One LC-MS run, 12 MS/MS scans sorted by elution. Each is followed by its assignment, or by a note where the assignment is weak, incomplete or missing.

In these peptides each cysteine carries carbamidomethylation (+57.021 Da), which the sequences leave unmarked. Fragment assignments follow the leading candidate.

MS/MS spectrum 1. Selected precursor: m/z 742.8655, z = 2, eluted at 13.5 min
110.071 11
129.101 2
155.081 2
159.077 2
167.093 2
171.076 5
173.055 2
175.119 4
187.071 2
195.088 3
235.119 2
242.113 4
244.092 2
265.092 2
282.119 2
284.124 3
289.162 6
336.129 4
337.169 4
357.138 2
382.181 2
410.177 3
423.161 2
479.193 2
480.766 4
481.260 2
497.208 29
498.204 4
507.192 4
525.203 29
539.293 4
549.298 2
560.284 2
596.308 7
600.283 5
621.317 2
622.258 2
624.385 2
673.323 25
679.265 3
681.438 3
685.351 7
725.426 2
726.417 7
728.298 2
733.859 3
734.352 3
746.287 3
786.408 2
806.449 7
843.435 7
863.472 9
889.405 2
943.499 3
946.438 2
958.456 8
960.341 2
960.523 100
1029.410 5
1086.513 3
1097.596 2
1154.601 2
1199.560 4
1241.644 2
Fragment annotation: {"y1": 175.119, "y5": 539.293, "y6": 596.308, "y8": 806.449, "y9": 863.472, "y10": 960.523, "y10^2": 480.766, "y11": 1097.596, "y11^2": 549.298, "y12": 1154.601, "y13": 1241.644, "y13^2": 621.317, "y15^2": 685.351, "b2": 173.055, "b3": 244.092, "b6": 525.203, "b7": 622.258, "b10": 889.405, "b11": 946.438, "y10-NH3": 943.499, "b6-H2O": 507.192, "a6": 497.208, "p-H2O^2": 733.859, "p-NH3^2": 734.352, "int PG": 155.081, "int AS": 159.077, "int GH-CO": 167.093, "int P[Oxidation]G": 171.076, "int GH": 195.088, "int HP": 235.119, "int SGH": 282.119, "H immonium": 110.071}
Putative peptide: DGASGHPGPIGPP[Oxidation]GPR - likely, 65%

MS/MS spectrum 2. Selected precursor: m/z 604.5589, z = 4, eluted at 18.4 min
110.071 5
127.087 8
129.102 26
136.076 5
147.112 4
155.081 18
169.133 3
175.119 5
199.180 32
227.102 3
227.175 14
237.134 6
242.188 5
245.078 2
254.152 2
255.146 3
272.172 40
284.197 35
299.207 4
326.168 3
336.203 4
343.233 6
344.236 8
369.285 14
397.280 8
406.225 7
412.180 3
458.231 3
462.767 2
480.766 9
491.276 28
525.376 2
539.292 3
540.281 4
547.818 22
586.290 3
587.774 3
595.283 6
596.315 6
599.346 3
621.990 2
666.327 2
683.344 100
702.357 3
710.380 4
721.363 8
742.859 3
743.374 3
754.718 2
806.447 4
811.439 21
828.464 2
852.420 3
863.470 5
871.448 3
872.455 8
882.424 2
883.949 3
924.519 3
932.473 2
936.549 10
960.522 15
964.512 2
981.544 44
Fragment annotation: {"y1": 175.119, "y2": 272.172, "y5": 539.292, "y6": 596.315, "y8": 806.447, "y9": 863.470, "y10": 960.522, "y10^2": 480.766, "y16^2": 742.859, "y19^2": 883.949, "y20^2": 932.473, "y20^3": 621.990, "y23^3": 702.357, "y24^3": 721.363, "b2": 155.081, "b3": 254.152, "y2-NH3": 255.146, "a2": 127.087, "H immonium": 110.071}
Putative peptide: GPVGPSGPPGKDGASGHPGPIGPP[Oxidation]GPR - likely, 70%

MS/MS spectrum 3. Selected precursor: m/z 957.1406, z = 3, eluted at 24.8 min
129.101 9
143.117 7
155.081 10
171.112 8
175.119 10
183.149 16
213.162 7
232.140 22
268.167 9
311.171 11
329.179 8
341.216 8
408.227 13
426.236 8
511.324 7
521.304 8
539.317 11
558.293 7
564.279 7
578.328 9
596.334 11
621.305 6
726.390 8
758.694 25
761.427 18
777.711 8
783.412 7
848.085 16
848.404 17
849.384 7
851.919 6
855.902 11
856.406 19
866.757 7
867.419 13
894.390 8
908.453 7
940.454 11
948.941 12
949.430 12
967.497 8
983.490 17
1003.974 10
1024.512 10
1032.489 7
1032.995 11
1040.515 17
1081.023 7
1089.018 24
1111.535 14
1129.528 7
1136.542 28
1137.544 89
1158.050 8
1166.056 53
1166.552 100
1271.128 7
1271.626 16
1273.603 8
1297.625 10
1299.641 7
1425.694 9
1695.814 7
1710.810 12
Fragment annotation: {"y1": 175.119, "y6": 558.293, "y8": 726.390, "y9": 783.412, "y11": 983.490, "y12": 1040.515, "y13": 1111.535, "y15": 1297.625, "y16": 1425.694, "y19": 1710.810, "y19^2": 855.902, "y23^2": 1003.974, "y24^2": 1032.489, "y25^2": 1089.018, "y26^2": 1137.544, "y27^2": 1166.056, "y29^2": 1271.128, "y30^2": 1299.641, "y30^3": 866.757, "b2": 171.112, "b4": 329.179, "b5": 426.236, "b6": 539.317, "b7": 596.334, "b4-H2O": 311.171, "b5-H2O": 408.227, "b6-H2O": 521.304, "b7-H2O": 578.328, "a2": 143.117, "a6": 511.324, "int GP": 155.081, "int GPI": 268.167, "y19^2 M+1": 856.406, "y24^2 M+1": 1032.995, "y27^2 M+1": 1166.552, "y29^2 M+1": 1271.626}
Putative peptide: GLTGPIGPP[Oxidation]GPAGAP[Oxidation]GDKGEAGP[Oxidation]SGPAGPTGAR - likely, 70%

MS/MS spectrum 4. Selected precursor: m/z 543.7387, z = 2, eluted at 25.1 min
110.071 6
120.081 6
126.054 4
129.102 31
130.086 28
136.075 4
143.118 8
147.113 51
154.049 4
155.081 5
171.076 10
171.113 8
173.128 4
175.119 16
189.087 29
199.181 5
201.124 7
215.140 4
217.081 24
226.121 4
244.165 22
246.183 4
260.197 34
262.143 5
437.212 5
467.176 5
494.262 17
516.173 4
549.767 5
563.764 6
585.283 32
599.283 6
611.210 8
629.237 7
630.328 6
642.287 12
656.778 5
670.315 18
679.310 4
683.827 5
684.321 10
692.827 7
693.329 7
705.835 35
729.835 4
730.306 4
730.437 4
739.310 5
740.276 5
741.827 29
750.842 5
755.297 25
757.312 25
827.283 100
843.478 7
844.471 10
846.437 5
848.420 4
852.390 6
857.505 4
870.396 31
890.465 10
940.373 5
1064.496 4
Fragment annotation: {"y1": 147.113, "y2": 260.197, "y5": 642.287, "y6": 757.312, "y7": 870.396, "b2": 217.081, "b7": 827.283, "b8": 940.373, "y1-H2O": 129.102, "y1-NH3": 130.086, "y6-H2O": 739.310, "y7-H2O": 852.390, "a2": 189.087}
Putative peptide: SEIDMNDIK and a sodium ion in place of a proton (+21.982 Da), position not fixed by the fragments - probable, 90%

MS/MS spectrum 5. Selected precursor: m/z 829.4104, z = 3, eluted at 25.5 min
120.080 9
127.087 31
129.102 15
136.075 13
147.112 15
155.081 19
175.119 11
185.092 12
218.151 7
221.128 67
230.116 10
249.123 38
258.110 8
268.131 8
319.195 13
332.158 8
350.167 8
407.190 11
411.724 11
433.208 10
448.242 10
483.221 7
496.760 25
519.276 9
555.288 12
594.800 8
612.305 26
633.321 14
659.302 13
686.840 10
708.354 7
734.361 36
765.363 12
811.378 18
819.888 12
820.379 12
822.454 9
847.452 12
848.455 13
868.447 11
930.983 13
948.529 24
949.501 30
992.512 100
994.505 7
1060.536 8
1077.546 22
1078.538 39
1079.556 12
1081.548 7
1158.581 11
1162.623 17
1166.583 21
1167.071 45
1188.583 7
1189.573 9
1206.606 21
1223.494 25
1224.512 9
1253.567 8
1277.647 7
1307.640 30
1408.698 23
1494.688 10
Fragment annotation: {"y1": 175.119, "y5": 555.288, "y6": 612.305, "y8": 822.454, "y8^2": 411.724, "y10": 992.512, "y10^2": 496.760, "y12": 1162.623, "y23^2": 1081.548, "y25^2": 1166.583, "b2": 155.081, "b3": 268.131, "b6": 483.221, "y7-NH3": 708.354, "y26-NH3^2": 1206.606, "a2": 127.087, "int P[Oxidation]GS": 258.110}
Putative peptide: GPP[Oxidation]GSAGSP[Oxidation]GKDGLNGLP[Oxidation]GPIGP[Oxidation]P[Oxidation]GPR - unlikely, 20%; or GPP[Oxidation]GSAGSP[Oxidation]GKDGLNGLP[Oxidation]GPIGPP[Oxidation]GP[Oxidation]R - unlikely, 20%
The peaks do not settle the modification site.

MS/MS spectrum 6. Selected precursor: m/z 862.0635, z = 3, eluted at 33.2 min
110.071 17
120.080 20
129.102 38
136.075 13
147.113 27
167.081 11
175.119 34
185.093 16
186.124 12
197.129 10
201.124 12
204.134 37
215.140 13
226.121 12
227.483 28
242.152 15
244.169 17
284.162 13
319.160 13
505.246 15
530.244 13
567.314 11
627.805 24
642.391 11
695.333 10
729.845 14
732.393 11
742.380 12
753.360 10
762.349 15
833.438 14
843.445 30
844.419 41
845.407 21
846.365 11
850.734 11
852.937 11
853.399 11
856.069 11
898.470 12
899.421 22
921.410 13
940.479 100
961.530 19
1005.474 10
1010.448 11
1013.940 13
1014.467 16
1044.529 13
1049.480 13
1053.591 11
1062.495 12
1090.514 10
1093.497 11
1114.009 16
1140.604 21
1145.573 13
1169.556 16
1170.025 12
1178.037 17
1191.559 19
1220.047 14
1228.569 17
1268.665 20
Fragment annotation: {"y1": 147.113, "y2": 204.134, "y3": 319.160, "y4": 505.246, "y6": 762.349, "y7": 899.421, "y17^2": 1013.940, "y19^2": 1114.009, "y20^2": 1178.037, "y21^2": 1228.569, "b13^2": 729.845, "y1-H2O": 129.102, "y2-H2O": 186.124, "y8-NH3": 1010.448, "y21-NH3^2": 1220.047, "b9-H2O": 1062.495, "p-H2O^3": 856.069, "int GAL": 242.152, "H immonium": 110.071, "F immonium": 120.080}
Putative peptide: KTQTVCNFTDGALVQHQEWDGK + a sodium ion in place of a proton (+21.982 Da) (site open) - possible, 40%

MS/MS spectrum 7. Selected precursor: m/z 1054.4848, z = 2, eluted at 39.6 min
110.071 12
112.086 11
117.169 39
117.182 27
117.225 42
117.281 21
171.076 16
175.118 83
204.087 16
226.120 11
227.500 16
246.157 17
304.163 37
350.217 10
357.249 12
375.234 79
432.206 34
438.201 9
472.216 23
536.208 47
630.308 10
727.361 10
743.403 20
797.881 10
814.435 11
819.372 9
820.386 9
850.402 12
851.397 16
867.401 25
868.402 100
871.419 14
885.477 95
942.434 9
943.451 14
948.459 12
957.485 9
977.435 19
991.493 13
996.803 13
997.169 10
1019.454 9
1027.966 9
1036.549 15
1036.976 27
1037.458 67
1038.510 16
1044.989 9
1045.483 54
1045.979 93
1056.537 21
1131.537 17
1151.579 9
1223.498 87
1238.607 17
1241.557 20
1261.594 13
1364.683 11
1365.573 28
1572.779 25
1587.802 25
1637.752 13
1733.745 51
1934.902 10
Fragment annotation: {"y1": 175.118, "y3": 375.234, "y7": 743.403, "y8": 814.435, "y9": 885.477, "y11": 1131.537, "y15": 1572.779, "b6": 536.208, "b10": 977.435, "b12": 1223.498, "b14": 1365.573, "b18": 1733.745, "p-H2O^2": 1045.483, "p-NH3^2": 1045.979, "int APG": 226.120, "R-NH3 immonium": 112.086}
Putative peptide: GQVGGDVNVEMDAAPGVDLSR and a sodium ion in place of a proton (+21.982 Da), position not fixed by the fragments - possible, 40%

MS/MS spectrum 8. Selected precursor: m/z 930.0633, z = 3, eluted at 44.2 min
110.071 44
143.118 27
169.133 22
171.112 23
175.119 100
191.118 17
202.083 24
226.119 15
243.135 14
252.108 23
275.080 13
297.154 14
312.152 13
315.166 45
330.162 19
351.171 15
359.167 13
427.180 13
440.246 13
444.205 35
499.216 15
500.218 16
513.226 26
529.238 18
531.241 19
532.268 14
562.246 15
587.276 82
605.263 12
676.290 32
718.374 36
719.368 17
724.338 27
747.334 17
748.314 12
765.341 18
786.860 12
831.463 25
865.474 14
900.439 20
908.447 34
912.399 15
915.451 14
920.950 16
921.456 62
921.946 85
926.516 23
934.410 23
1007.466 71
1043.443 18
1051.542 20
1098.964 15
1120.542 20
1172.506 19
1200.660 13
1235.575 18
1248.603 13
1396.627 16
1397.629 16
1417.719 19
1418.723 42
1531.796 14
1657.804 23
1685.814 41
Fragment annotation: {"y1": 175.119, "y5": 587.276, "y6": 724.338, "y8": 1007.466, "y9": 1120.542, "y10": 1235.575, "y16^2": 1043.443, "b2": 171.112, "y17-NH3^2": 1098.964, "a2": 143.118, "int YHDL": 529.238, "H immonium": 110.071}
Putative peptide: GLNCEQCQDFYHDLPWHPAEDR selected as M+1 - probable, 85%
Molecular formula: C120H167N35O39S2
Explained intensity: 29%
Stretches of unproven order: G1-L2, N3-Q6, C7-H12, P15-W16, P18-D21

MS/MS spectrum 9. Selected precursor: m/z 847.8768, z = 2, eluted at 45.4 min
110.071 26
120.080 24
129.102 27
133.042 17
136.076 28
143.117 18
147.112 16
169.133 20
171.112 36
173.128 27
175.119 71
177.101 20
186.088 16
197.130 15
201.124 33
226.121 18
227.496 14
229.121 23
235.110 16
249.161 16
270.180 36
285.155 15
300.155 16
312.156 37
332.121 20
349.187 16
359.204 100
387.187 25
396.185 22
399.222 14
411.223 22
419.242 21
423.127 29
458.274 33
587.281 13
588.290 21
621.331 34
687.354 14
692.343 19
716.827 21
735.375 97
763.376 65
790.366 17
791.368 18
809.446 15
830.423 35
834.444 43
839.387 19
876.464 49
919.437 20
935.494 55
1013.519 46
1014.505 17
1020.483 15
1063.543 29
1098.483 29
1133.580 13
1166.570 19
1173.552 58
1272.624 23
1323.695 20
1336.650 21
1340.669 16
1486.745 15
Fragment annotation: {"y1": 175.119, "y3": 419.242, "y6": 692.343, "y7": 763.376, "y8": 876.464, "y9": 1013.519, "y10": 1173.552, "y10^2": 587.281, "y11": 1272.624, "y12^2": 716.827, "y13^2": 790.366, "b3": 423.127, "a2": 235.110, "H immonium": 110.071, "F immonium": 120.080, "C(cam) immonium": 133.042}
Putative peptide: N[Deamidated]FCVCHLATGDMLR - confident, 98%
Molecular formula: C70H111N21O22S3
Explained intensity: 29%
Stretches of unproven order: T9-D11, M12-L13

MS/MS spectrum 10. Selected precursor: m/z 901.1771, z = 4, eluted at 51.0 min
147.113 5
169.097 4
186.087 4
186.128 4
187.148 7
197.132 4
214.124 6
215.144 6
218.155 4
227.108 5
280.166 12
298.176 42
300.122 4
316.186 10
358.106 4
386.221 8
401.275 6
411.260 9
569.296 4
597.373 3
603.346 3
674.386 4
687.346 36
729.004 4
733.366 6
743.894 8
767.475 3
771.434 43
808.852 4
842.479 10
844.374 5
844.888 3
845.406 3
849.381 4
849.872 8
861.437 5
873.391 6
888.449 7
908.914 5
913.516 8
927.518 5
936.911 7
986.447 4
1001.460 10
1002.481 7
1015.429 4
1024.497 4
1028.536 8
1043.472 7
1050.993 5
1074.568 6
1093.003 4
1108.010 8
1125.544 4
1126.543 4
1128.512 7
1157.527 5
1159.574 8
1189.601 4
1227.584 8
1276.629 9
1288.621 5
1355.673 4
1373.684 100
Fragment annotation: {"y5": 603.346, "y6": 674.386, "y7": 771.434, "y7^2": 386.221, "y8": 842.479, "y9": 913.516, "y10": 1028.536, "y11": 1159.574, "y12": 1288.621, "b14^2": 873.391, "b15^2": 908.914, "b17^2": 1001.460, "b18^2": 1050.993, "b19^2": 1108.010, "b20^2": 1157.527}
Putative peptide: KN[Deamidated]HEEEMKEFSNQLAGQVNVEMDAAPAVDLTR - possible, 45%; or KNHEEEMKEFSN[Deamidated]QLAGQVNVEMDAAPAVDLTR - unlikely, 35%; or KNHEEEMKEFSNQ[Deamidated]LAGQVNVEMDAAPAVDLTR - unlikely, 5%
The peaks do not settle the modification site.

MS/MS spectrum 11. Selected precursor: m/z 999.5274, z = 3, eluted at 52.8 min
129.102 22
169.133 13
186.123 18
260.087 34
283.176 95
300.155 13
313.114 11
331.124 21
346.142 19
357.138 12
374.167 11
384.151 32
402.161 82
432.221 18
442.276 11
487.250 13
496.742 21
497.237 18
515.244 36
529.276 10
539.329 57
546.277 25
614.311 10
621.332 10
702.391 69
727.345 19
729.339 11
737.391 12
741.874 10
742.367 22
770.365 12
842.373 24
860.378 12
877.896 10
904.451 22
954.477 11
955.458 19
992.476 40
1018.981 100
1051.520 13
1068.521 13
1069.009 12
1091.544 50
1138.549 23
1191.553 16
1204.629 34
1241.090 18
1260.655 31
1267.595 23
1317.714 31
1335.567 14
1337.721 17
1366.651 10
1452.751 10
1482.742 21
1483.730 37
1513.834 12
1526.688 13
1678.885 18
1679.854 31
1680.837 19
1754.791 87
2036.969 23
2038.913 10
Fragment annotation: {"y8": 727.345, "y9": 842.373, "y10": 955.458, "y15": 1483.730, "y15^2": 742.367, "y17": 1679.854, "b6": 621.332, "b9^2": 432.221, "b10": 992.476, "b10^2": 496.742, "b11": 1091.544, "b11^2": 546.277, "b12": 1204.629, "b13": 1317.714, "b15": 1513.834, "y1-H2O": 129.102, "int IAD": 300.155, "int PAFNV": 529.276}
Putative peptide: HIADLAGNAEVILPVPAFNVIN[Deamidated]GGSHAGNK - probable, 85%
Molecular formula: C133H210N38O41
Explained intensity: 28%
Stretches of unproven order: H1-A6, G7-A9, P14-V15, P16-V20, G23-K30

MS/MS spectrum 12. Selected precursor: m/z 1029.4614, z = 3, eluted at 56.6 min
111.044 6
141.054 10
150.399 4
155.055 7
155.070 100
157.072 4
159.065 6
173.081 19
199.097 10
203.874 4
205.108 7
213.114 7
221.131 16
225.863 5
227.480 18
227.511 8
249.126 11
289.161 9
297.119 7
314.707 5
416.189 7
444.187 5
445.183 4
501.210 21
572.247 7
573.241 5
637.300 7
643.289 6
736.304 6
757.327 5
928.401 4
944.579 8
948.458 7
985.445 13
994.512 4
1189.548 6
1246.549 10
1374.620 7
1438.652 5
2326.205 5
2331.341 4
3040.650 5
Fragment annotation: no ion series assigned
Putative peptide: no confident match

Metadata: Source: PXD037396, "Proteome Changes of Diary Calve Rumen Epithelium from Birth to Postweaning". The origin of the sample is Bos taurus. Sample details: strain: Holstein; material: rumen epithelium. Proteins were digested with trypsin. Instrument = Q Exactive HF; fragmentation = HCD.